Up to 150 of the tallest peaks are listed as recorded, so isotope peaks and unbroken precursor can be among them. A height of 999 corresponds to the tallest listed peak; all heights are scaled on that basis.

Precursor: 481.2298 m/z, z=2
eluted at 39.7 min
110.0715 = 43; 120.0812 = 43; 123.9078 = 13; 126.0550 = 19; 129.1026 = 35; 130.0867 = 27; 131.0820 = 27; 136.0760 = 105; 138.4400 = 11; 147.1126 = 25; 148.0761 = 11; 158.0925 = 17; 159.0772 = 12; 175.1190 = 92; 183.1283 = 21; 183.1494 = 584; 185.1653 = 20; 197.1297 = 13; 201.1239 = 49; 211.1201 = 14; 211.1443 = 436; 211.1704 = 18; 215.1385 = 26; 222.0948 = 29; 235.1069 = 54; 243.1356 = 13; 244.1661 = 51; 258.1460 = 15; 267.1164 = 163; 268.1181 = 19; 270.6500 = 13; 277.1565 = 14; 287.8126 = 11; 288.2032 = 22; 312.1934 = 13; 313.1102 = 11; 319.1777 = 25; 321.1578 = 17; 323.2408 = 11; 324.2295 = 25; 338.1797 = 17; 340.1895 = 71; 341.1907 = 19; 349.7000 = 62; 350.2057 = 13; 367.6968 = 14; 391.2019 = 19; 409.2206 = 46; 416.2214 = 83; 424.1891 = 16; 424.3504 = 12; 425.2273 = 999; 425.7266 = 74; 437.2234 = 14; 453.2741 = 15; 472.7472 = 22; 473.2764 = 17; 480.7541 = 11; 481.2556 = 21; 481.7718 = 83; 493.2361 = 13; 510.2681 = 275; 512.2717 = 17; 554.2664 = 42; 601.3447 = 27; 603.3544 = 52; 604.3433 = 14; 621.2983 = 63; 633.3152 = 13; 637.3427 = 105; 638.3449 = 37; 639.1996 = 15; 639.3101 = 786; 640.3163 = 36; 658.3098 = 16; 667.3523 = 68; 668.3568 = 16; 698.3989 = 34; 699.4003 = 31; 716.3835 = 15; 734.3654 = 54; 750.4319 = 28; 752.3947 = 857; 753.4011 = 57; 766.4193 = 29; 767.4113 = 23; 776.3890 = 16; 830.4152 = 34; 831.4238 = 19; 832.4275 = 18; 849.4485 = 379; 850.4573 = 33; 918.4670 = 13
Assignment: MYLYM[+15.9949]PK, 90%
Mods: oxidation on M5 | Formula: C45H68N8O11S2 | Theoretical neutral mass: 960.4449 Da | Mass error: +0.2 ppm | Intensity explained: 10% | Bond coverage: 6 of 6 | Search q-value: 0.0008 | From protein: Epidermal retinol dehydrogenase 2 (SDR16C5, Q8N3Y7) | Protein positions: 263-269 | Protein's organism: Homo sapiens | Observed mass: 960.445 Da
Annotated peaks: 129.10 (y1-H2O+) | 130.09 (y1-NH3+) | 136.08 (Imm-Y) | 147.11 (y1+) | 244.17 (y2+) | 267.12 (a2+) | 268.12 (a2+ 13C) | 391.20 (y3+) | 554.27 (y4+) | 603.35 (y5-CH4SO+) | 667.35 (y5+) | 668.36 (y5+ 13C) | 766.42 (y6-CH4SO+) | 830.42 (y6+) | 831.42 (y6+ 13C) | 832.43 (y6+ 13C2)

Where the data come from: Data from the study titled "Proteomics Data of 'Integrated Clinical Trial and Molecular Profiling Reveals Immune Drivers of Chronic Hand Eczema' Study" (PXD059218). The sample was taken from Homo sapiens. Sample details: material: skin. Enzyme used for proteolysis: trypsin. The measurements used Orbitrap Exploris 480 as the mass spectrometer and HCD for fragmentation.